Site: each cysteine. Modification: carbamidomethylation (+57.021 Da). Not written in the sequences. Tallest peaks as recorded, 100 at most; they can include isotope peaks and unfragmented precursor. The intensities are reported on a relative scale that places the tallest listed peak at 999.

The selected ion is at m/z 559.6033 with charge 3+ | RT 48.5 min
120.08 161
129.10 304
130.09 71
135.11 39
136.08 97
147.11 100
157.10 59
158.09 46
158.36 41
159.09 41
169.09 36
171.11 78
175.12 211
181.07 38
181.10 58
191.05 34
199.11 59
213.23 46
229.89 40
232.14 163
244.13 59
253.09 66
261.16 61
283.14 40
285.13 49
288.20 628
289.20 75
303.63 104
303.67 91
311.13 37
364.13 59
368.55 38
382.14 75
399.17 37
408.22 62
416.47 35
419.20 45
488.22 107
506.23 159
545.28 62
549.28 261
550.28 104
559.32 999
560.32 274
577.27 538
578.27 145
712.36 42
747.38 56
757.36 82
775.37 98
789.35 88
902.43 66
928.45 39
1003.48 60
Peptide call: RDFSAPTLEDHFNK
How sure: 0.99
Modified residues: none
Backbone bonds with an ion: 10 of 13
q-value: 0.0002
From protein: Microfibrillar-associated protein 1 (MFAP1, P55081)
Location: 358-371
Measured neutral mass: 1675.788 Da
Order taken from the database: R1-F3, E9-D10
Annotated peaks: 577.27 = b5 | 129.10 = y1-H2O | 549.28 = a5 | 120.08 = immonium F | 506.23 = b4 | 578.27 = b5 isotope | 488.22 = b4-H2O | 550.28 = a5 isotope | 147.11 = y1 | 775.37 = b7 | 789.35 = y6 | 757.36 = b7-H2O | 382.14 = int EDH | 130.09 = y1-NH3 | 902.43 = y7 | 545.28 = y4 | 408.22 = y3 | 261.16 = y2 | 1003.48 = y8 | 244.13 = y2-NH3 | 364.13 = int EDH-H2O | 747.38 = a7 | 419.20 = b3 | 399.17 = int HFN

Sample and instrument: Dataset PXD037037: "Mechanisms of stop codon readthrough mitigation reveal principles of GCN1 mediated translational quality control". Species in the dataset: Caenorhabditis elegans and Homo sapiens. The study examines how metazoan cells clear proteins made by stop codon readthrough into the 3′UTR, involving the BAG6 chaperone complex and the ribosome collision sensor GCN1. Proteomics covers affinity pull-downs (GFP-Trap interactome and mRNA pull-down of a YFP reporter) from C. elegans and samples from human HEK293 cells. Protease: trypsin. The spectra come from Q Exactive HF, and fragmentation was by HCD.